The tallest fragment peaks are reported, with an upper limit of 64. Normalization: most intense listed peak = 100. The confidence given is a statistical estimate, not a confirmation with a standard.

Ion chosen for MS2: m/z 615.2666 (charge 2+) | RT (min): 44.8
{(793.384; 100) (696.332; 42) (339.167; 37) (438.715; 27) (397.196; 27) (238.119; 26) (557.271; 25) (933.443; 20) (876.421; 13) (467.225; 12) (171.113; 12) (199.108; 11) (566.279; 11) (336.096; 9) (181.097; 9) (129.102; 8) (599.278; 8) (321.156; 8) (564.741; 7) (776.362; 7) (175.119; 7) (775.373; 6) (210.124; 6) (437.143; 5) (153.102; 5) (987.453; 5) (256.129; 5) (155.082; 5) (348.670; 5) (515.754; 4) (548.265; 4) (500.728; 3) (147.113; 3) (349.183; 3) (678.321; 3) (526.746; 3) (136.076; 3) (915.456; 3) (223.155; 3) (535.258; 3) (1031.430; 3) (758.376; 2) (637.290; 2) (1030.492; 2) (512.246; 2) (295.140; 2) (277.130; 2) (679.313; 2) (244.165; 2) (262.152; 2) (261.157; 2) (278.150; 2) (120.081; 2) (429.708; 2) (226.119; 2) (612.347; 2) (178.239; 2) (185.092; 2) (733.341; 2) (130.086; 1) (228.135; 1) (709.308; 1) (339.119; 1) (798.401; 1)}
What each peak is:
ion	m/z
immonium Y	136.076
int PG	155.082
a2	171.113
y1	175.119
b2-18	181.097
int PS	185.092
b2	199.108
a3	228.135
b3-18	238.119
b3	256.129
y2	262.152
int PGT[Phospho]	336.096
b4-98	339.167
y6(2+)	348.670
y3	349.183
y7(2+)	397.196
b4	437.143
y8-98(2+)	438.715
y9-98(2+)	467.225
y4	512.246
y10-98(2+)	515.754
y10(2+)	564.741
p-98(2+)	566.279
y5	599.278
y6-18	678.321
y6	696.332
y7-18	775.373
y7-17	776.362
y7	793.384
y8-98	876.421
y9-98	933.443
y10-98	1030.492
What it could be:
1. TPGT[Phospho]PPSYSSR (firm)
Elemental formula: C49H77N14O21P; Calculated mass: 1228.5125 Da; Matched intensity: 79%; Bond coverage: 10 of 10; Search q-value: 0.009; Source protein: Microtubule-associated protein 2 (Map2, P20357); Residues: 1606-1616; Taxon: Mus musculus; Measured neutral mass: 1228.519 Da; Peptide ends: one end was not made by the enzyme

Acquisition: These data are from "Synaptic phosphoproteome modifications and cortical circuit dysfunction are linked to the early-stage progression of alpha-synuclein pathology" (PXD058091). Organism of origin: Mus musculus. Conditions of this sample: strain: C57; material: sensorimotor cortex homogenate; treatment: alpha-synuclein preformed fibrils; time: 3 months post-injection; extract: phosphopeptide enrichment (PolyMAC). Protease: trypsin. Acquisition details: instrument Orbitrap Fusion Lumos, fragmentation HCD.